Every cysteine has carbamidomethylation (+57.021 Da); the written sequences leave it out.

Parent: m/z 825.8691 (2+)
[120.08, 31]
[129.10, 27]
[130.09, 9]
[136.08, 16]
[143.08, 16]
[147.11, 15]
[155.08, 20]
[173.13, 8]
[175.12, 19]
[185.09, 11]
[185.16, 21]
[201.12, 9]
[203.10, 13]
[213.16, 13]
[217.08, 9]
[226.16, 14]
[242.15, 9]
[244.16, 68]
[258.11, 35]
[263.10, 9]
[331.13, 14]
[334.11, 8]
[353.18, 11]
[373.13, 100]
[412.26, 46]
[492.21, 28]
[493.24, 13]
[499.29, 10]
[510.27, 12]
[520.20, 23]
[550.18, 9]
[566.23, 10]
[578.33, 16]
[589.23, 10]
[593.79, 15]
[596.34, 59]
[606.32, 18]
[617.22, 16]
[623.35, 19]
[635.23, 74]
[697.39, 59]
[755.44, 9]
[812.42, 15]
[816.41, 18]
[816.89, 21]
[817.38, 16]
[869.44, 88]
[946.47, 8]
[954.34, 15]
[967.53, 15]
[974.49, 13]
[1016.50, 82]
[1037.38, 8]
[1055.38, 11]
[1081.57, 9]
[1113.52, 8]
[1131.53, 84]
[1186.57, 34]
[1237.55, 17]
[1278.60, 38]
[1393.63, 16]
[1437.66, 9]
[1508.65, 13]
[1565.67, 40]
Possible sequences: unknown

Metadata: Digestion protease: trypsin. Which fragmentation method? HCD.